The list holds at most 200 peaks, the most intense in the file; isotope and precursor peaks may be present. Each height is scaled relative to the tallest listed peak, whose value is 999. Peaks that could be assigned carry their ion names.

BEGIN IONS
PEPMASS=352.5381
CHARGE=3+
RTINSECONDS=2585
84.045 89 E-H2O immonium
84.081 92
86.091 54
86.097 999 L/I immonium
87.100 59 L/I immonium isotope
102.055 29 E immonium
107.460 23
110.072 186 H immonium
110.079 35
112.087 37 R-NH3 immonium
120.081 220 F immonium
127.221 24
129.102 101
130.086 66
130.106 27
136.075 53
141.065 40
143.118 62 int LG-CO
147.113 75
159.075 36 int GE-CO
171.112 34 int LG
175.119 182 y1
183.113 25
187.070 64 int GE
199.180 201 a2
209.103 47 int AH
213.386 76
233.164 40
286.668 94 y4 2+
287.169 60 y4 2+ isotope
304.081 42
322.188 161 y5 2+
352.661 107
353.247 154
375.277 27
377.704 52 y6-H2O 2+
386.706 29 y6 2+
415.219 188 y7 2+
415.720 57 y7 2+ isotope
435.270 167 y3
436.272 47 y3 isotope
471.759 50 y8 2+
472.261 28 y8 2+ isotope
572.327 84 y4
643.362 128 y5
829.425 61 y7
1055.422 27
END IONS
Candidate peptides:
1) LLGEAHFLR, probability 0.99
Modified residues: none
Calculated mass: 1054.5924 Da
Precursor error: +0.1 ppm
Matched intensity: 76%
Backbone bonds with an ion: 7 of 8
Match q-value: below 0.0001
Residues the ladder does not order: F7-L8

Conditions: The material is from Maribacter sp. MAR_2009_72. Recorded for this sample: strain: MAR_2009_72 (DSM 29384); material: cells; medium: HaHa_100V with 0.3 g/L casamino acids; treatment: galactose; dose: 2 g/L; time: harvest at OD600 0.25. Proteins were cut into peptides with trypsin. Mass spectrometer: Q Exactive HF. Fragmentation method: HCD.